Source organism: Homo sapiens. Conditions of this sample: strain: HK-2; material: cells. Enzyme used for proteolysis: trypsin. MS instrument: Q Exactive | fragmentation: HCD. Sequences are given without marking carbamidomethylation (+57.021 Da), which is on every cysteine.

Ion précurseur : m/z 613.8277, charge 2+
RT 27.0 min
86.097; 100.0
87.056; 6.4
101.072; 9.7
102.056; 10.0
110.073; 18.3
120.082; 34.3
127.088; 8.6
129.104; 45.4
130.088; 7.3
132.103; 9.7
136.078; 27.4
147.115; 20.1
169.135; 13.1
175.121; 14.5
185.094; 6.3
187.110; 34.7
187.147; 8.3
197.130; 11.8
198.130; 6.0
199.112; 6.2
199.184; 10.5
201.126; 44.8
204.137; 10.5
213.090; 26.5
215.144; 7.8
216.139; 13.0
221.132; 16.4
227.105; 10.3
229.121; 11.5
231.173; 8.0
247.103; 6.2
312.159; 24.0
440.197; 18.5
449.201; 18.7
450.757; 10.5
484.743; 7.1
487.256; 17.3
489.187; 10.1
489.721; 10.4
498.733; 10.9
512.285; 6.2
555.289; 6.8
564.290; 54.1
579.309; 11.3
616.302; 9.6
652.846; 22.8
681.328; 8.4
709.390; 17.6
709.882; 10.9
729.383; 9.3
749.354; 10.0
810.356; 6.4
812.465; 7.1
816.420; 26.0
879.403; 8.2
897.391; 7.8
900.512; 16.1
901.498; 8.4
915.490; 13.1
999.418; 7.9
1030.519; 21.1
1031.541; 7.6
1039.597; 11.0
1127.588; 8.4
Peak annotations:
147.115: y1 +K
204.137: y2 +G
487.256: y5 +GPE
616.302: y6 +E
729.383: y7 +L
816.420: y8 +S
915.490: y9 +V
1030.519: y10 +D
564.290: y11 2+ +P
197.130: b2 +VP
312.159: b3 +D
129.104: y1-H2O
130.088: y1-NH3
187.110: y2-NH3
555.289: y11-H2O 2+
169.135: a2
86.097: L/I immonium
102.056: E immonium
Sequence: VPDVSLEGPEGK (near certain, 99%)
Molecular formula: C53H87N13O20
Theoretical neutral mass: 1225.6190 Da
Share of listed intensity explained: 43%
Bond coverage: 9 of 11
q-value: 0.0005
Protein's organism: Homo sapiens
Precursor neutral mass: 1225.641 Da
Specificity: one end was not made by the enzyme